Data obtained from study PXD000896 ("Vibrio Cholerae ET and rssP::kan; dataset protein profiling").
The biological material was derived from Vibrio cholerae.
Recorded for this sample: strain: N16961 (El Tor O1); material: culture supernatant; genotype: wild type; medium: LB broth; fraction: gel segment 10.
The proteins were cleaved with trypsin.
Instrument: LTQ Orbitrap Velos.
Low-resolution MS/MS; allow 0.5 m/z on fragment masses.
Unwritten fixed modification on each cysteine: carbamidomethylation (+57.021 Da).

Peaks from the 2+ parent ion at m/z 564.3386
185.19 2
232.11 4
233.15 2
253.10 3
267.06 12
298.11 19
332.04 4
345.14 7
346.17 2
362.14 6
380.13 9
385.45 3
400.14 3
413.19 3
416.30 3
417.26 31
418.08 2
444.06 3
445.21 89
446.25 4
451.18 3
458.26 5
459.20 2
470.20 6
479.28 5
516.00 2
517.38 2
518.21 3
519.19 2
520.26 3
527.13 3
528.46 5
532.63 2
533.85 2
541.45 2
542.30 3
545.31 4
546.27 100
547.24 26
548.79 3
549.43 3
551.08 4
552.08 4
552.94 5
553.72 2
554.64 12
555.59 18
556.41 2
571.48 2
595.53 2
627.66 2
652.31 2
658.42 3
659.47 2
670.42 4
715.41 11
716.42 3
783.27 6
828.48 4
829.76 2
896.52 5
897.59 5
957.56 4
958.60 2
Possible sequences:
1. AVEIGSLLLGR - 0.99
PTMs: none | Chemical formula: C50H90N14O15 | Precursor error: -7.4 ppm | Intensity explained: 18% | Bonds covered: 8 of 10 | From protein: Tryptophanase (tnaA, Q9KN05) | Residues: 393-403 | Species: Vibrio cholerae | Observed mass: 1126.663 Da
Peaks accounted for: 555.59 precursor-H2O(2+) | 715.41 y(7) | 345.14 y(3) | 470.20 b(5) | 896.52 b(9) | 479.28 y(9)(2+) | 458.26 y(4) | 828.48 y(8) | 232.11 y(2) | 957.56 y(9) | 670.42 b(7) | 413.19 b(4) | 716.42 y(7) M+1 | 658.42 y(6) | 958.60 y(9) M+1 | 571.48 y(5) | 652.31 b(7)-H2O | 459.20 y(4) M+1